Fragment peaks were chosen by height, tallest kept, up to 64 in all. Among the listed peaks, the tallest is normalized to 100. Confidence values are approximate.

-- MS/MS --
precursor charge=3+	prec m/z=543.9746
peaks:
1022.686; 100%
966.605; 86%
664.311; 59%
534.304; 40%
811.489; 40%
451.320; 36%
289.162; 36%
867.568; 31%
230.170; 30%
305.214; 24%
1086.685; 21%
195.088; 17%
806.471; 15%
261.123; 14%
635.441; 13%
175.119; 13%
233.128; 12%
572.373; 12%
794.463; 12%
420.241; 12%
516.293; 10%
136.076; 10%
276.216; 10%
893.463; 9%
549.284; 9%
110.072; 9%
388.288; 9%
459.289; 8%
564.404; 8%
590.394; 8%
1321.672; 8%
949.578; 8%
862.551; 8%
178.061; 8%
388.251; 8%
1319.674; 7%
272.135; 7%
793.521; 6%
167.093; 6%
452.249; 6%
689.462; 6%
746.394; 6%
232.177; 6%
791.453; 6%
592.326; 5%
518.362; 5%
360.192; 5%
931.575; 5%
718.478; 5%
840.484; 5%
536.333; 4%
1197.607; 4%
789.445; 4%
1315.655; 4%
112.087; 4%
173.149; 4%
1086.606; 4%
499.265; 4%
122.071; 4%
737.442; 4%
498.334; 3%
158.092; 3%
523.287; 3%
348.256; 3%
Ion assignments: 451.320 (y1 +K(+304.21)) | 966.605 (y5) | 420.241 (b1 +(+304.21)-D) | 549.284 (b2 +E) | 664.311 (b3 +D) | 590.394 (y2-17) | 689.462 (y3-17) | 949.578 (y5-17) | 360.192 (internal PYV) | 516.293 (internal PYVR) | 112.087 (imm. R-17) | 136.076 (imm. Y) | 305.214 (whole tag)
Peptide: (+304.21)-DEDPYVRK(+304.21)
Reliability: 0.95
Also possible: none close
Mods: a TMTpro tag on the N-terminus and a TMTpro tag on K8; Elemental formula: C60[13C]14H118N14[15N]4O22; Calculated monoisotopic mass: 1628.9019 Da; Explained intensity: 31%; Backbone bonds with an ion: 4 of 7; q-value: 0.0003; Measured neutral mass: 1628.902 Da; Order not fixed by the main ion series: P4-R7

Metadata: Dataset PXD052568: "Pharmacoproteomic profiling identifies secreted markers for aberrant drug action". Sample species: Homo sapiens. Secretome or cell samples prepared by SP3 with trypsin/LysC digestion, TMT or TMTpro labelling, and high-pH reversed-phase fractionation. Nano-LC C18 (50 cm) separation, data-dependent HCD on Q Exactive or Orbitrap Fusion Lumos. Sample details: strain: HepaRG. The proteins were cleaved with trypsin.